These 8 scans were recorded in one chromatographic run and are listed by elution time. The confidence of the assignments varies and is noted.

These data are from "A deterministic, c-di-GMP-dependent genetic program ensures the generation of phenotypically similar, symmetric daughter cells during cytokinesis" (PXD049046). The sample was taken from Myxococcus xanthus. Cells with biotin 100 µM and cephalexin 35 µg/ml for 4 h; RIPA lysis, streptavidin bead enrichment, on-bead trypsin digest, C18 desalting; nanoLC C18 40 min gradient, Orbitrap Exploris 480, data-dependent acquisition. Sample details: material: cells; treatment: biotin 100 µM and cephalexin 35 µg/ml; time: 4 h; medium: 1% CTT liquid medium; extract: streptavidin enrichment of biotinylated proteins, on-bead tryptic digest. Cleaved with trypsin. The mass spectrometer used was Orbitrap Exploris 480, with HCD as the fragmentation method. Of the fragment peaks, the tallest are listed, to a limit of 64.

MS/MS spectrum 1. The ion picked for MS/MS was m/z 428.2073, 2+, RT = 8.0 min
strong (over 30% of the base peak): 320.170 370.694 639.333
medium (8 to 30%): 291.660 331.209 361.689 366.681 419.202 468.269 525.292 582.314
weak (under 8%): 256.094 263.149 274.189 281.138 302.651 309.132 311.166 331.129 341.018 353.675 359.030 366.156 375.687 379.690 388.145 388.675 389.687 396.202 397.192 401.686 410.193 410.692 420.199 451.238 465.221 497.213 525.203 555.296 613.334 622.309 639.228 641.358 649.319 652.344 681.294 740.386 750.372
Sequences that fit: {"DTGGGHGVR": "99%"}
Formula: C33H54N14O13
Explained peaks:
y7 639.333
y7++ 320.170
y8++ 370.694
prec-H2O++ 419.202
y6 582.314
y3 331.209
y6++ 291.660
y4 468.269
y5 525.292
y8-H2O++ 361.689
b3-H2O 256.094
y5++ 263.149
y7-NH3 622.309
a6 497.213
y2 274.189
b6 525.203
int. GGGH 309.132
b8 681.294
y8 740.386
b5 388.145
b4 331.129
y4-NH3 451.238

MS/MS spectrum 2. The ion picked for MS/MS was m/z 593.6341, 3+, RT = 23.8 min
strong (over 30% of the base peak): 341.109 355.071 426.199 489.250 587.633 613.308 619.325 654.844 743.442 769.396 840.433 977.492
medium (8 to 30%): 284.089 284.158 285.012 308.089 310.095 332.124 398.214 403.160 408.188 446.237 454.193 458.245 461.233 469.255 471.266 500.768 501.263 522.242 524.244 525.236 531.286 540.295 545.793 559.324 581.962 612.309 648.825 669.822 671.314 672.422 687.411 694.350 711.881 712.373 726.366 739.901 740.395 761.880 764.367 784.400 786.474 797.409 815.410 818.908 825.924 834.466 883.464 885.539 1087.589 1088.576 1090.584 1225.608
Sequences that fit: {"QGDGLAFIHAGGTLHER": "99%"}
Formula: C77H119N25O24
Explained peaks:
y9++ 489.250
y12++ 654.844
prec-H2O+++ 587.633
y8 840.433
y7 769.396
b4-NH3 341.109
y9 977.492
y11++ 619.325
b13++ 613.308
y10++ 545.793
b8-H2O 784.400
b9-H2O++ 461.233
b7-H2O 671.314
b3-NH3 284.089
y16++ 825.924
b5-NH3 454.193
y6 712.373
y14++ 739.901
int. AFIH 469.255
b6-NH3 525.236
y15++ 797.409
b13 1225.608
b6-H2O 524.244
y10 1090.584

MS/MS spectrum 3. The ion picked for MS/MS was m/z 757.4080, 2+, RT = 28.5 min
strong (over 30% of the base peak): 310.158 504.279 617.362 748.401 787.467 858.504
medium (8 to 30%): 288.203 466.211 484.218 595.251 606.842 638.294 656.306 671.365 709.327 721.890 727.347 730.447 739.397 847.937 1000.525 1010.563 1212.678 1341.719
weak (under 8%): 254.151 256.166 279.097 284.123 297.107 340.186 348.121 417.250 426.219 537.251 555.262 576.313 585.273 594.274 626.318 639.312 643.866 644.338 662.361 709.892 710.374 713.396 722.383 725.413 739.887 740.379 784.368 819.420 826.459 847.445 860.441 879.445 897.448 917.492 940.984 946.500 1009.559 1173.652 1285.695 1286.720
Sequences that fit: {"ATEK(bio)AGILSEIR": "90%"}
Formula: C65H112N18O21S
From protein: Small ribosomal subunit protein bS21 (rpsU, P49225)
Taxon: Myxococcus xanthus
Explained peaks:
y7 787.467
y8 858.504
y5 617.362
prec-H2O++ 748.401
y4 504.279
y9++ 606.842
b4 656.306
y9 1212.678
y2 288.203
b5 727.347
b4-H2O 638.294
y10++ 671.365
y11++ 721.890
y6 730.447
y10 1341.719
b5-H2O 709.327
y3 417.250
y10-H2O++ 662.361
b7 897.448
int. EK(bio)A-H2O 537.251
b6 784.368
int. TEK(bio) 585.273
int. EK(bio)A 555.262
b7-H2O 879.445
int. K(bio)A 426.219
b3-H2O 284.123

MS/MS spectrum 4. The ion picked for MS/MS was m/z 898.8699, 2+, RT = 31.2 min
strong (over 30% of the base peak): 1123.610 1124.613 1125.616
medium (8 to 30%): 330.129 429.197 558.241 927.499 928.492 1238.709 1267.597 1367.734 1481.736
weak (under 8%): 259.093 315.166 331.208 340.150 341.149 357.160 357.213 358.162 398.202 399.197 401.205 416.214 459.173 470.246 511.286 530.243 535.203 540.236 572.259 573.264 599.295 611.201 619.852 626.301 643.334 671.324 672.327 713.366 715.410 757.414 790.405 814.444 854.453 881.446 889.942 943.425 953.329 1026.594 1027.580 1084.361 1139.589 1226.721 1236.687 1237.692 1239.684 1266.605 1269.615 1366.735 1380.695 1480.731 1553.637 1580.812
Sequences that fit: unassigned

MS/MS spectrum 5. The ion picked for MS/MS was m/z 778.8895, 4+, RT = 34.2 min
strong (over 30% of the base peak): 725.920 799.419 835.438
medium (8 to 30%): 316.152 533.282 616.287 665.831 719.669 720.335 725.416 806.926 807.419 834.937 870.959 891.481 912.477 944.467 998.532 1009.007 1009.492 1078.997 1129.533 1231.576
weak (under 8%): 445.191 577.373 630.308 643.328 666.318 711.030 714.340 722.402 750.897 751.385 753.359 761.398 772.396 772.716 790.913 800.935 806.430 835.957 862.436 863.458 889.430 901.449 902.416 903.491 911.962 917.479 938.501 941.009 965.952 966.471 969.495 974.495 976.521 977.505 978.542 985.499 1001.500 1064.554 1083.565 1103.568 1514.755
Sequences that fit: {"LNDDGKTVAAMDVLAPGIGEIIGGSQREER as its M+1 isotope": "50%"}
Explained peaks:
y15++ 799.419
y16++ isotope 835.438
y16++ 834.937
y17++ 891.481
b12++ 616.287
y15+++ 533.282
b13++ 665.831
y19++ 998.532
b12 1231.576
b10 985.499
y15-NH3++ 790.913
y18++ 941.009
b15 1514.755
y14++ 750.897

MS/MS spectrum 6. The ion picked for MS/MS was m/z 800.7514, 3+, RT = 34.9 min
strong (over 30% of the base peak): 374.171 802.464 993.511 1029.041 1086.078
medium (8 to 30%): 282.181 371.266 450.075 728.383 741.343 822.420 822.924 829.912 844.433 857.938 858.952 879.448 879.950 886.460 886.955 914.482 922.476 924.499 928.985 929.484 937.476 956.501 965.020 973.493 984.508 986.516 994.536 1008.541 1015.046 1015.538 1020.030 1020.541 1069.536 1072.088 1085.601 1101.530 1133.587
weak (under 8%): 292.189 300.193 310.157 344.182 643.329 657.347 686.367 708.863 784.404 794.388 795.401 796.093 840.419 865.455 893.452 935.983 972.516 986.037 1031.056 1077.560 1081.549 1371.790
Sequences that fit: {"ISVVGADK(bio)HPLYHALTGAIPD": "90%"}
Formula: C109H170N28O31S
Explained peaks:
b18++ 1029.041
b17++ 993.511
b3-H2O 282.181
y14++ 879.950
b14++ 857.938
b15++ 914.482
b9 1133.587
b17-H2O++ 984.508
b18-NH3++ 1020.541
y15++ 937.476
b13++ isotope 822.924
b13++ 822.420
b16++ 965.020
b16-NH3++ 956.501
b18-H2O++ 1020.030
b3 300.193
y7 686.367
y3 344.182

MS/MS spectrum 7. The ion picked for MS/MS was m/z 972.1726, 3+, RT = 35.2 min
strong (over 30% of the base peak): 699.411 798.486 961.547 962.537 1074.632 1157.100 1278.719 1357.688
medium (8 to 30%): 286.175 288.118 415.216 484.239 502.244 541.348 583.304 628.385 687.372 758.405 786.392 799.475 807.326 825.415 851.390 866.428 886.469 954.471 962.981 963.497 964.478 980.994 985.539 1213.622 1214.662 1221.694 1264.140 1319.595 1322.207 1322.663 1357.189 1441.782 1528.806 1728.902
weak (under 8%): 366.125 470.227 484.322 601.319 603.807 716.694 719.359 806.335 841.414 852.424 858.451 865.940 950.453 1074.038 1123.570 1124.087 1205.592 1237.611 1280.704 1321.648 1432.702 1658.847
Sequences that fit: {"TVADTLPEVVNAIRGPYEEDLAVGTGAR as its M+1 isotope": "60%"}
Explained peaks:
y22++ 1157.100
y26++ isotope 1357.688
y26++ 1357.189
b18++ 963.497
y23++ 1213.622
b6-H2O 583.304
y24++ 1264.140
y25++ 1321.648
b6 601.319
b5-H2O 470.227
y16++ 852.424

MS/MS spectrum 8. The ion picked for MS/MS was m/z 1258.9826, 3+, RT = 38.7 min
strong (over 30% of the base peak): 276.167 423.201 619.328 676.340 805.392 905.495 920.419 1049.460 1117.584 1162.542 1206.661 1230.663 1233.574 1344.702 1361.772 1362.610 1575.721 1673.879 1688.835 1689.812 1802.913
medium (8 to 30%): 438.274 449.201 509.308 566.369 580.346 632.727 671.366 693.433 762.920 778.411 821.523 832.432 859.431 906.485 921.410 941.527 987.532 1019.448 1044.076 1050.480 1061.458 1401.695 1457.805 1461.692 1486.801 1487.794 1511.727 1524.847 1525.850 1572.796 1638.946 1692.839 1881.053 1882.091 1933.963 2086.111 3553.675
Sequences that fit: {"IAAPQVLKPTDQVYIGDYILNVEALEDEGPVM(ox)TR as its M+1 isotope": "98%"}
Formula: C168H269N41O55S
Explained peaks:
y12 1362.610
y9 1049.460
y14 1575.721
y11 1233.574
y6 676.340
y8 920.419
y10 1162.542
y15 1688.835
y7 805.392
b13 1361.772
b22++ 1206.661
y5 619.328
y3 423.201
y2 276.167
b17++ 905.495
b7 693.433
b14 isotope 1525.850
b14++ 762.920
y13 1461.692
b14 1524.847
b6 580.346
int. PQVLK 566.369
b8 821.523
y14-CH4SO 1511.727
int. YIGD 449.201
b19 2086.111
int. PQVL 438.274